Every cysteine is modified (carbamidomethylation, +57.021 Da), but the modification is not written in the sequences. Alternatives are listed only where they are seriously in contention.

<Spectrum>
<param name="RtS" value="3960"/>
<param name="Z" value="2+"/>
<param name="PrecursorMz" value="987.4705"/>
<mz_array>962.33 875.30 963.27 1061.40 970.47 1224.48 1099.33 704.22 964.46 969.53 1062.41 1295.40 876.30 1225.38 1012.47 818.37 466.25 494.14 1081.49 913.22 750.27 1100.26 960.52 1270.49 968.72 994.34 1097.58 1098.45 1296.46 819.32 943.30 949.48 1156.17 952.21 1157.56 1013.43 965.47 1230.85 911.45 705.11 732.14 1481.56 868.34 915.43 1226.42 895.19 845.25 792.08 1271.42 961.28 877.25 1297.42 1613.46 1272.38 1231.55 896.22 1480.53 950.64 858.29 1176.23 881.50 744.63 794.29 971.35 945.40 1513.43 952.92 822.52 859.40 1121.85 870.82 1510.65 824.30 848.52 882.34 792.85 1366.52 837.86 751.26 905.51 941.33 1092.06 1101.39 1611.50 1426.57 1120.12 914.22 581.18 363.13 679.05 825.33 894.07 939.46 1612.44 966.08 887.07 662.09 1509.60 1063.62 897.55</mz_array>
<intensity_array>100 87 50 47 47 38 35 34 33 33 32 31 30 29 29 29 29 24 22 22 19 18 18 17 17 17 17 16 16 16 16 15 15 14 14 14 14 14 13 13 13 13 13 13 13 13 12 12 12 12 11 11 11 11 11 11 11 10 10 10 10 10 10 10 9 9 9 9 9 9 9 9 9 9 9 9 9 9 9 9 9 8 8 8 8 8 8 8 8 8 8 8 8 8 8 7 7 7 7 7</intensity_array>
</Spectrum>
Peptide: FLEASMAYVSGNPIMTDK (99%)
Monoisotopic mass: 1972.9274 Da
Precursor mass error: -0.5 ppm
Cleavages seen: 10 of 17
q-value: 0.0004
Observed mass: 1972.926 Da
Interpreted peaks:
363.13	y3
494.14	y4
662.09	b6-NH3
679.05	b6
704.22	y6
705.11	y6 iso1
732.14	b7-H2O
750.27	b7
751.26	b7 iso1
818.37	y7
819.32	y7 iso1
858.29	y8-NH3
875.30	y8
876.30	y8 iso1
895.19	b8-H2O
913.22	b8
914.22	b8 iso1
962.33	y9
963.27	y9 iso1
994.34	b9-H2O
1012.47	b9
1013.43	b9 iso1
1061.40	y10
1062.41	y10 iso1
1099.33	b10
1100.26	b10 iso1
1224.48	y11
1225.38	y11 iso1
1270.49	b12
1271.42	b12 iso1
1295.40	y12
1296.46	y12 iso1
1426.57	y13
1480.53	b14

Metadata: Proteolysis was carried out with trypsin. The experiment used CID for fragmentation. The fragment scans are low resolution (about ±0.5 m/z).